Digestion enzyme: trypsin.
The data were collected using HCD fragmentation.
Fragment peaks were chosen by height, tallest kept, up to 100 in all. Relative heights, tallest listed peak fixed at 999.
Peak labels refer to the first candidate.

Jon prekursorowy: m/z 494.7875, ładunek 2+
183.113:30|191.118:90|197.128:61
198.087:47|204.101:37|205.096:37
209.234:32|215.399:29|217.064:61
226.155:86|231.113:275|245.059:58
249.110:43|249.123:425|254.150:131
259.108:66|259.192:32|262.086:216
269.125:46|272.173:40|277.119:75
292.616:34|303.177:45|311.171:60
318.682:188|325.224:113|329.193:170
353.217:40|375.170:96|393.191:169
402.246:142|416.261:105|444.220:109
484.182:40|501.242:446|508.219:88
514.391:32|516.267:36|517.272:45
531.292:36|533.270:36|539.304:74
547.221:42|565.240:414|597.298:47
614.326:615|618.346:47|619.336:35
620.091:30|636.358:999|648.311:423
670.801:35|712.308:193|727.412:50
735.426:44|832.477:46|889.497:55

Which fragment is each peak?
226.155 (a3); 254.150 (b3); 318.682 (y6++); 325.224 (a4); 353.217 (b4); 539.304 (y5); 619.336 (y6-NH3); 636.358 (y6); 735.426 (y7); 832.477 (y8); 889.497 (y9)

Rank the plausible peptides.
VGPVPGIGHR (firm)

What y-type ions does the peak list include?
y5, y6, y7, y8 and y9.

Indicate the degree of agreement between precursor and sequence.
The mass error is -1.0 ppm, as the calculated m/z is 494.7880.